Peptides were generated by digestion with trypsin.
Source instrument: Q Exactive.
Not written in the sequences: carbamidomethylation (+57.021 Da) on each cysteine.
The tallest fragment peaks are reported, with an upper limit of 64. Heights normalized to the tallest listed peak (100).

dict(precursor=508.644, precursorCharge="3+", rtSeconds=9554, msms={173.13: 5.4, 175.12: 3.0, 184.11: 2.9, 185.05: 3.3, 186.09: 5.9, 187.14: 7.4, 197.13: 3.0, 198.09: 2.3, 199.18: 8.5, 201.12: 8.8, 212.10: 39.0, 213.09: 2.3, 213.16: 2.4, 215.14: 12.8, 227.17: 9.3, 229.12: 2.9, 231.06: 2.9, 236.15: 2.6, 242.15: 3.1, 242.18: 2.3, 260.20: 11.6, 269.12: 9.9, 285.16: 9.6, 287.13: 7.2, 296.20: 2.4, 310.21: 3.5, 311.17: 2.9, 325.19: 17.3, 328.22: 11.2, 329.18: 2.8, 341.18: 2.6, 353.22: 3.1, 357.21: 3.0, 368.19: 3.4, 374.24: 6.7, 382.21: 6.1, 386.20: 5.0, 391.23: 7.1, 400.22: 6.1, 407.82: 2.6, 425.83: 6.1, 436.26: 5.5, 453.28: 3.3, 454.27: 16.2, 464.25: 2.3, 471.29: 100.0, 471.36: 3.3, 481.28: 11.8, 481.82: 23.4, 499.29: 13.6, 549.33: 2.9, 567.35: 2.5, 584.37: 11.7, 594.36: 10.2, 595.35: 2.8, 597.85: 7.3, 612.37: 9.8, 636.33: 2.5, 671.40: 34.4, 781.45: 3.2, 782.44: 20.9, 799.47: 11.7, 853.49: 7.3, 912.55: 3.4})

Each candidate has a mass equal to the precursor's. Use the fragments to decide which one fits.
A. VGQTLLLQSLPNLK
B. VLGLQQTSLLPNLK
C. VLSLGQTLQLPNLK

A, which is VGQTLLLQSLPNLK. Count of matched b and y ions: 12 for A, 6 for B and 6 for C.

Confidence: firm
Fragment ions: y4+ at 471.29, PN internal at 212.10, y6+ at 671.40, y7-NH3+ at 782.44, LPN internal at 325.19, y4-NH3+ at 454.27, b5+ at 499.29, TL internal at 215.14, b5-H2O+ at 481.28, y7+ at 799.47, y5+ at 584.37, y2+ at 260.20, TLL internal at 328.22, b6-H2O+ at 594.36, GQT-H2O internal at 269.12, b6+ at 612.37, b3+ at 285.16, LL internal at 227.17, SL internal at 201.12, LL-CO internal at 199.18, TL-CO internal at 187.14, GQT internal at 287.13, y7-H2O++ at 391.23, y3+ at 374.24, GQTL internal at 400.22, GQ internal at 186.09, SL-CO internal at 173.13, b4+ at 386.20, TLL-H2O internal at 310.21, y8+ at 912.55, b4-H2O+ at 368.19, y4-H2O+ at 453.28, y7-H2O+ at 781.45, LQ internal at 242.15, TL-H2O internal at 197.13, y3-NH3+ at 357.21, LQS-H2O internal at 311.17, PN-CO internal at 184.11, LQS internal at 329.18, y4++ at 236.15, y5-NH3+ at 567.35, y2-H2O+ at 242.18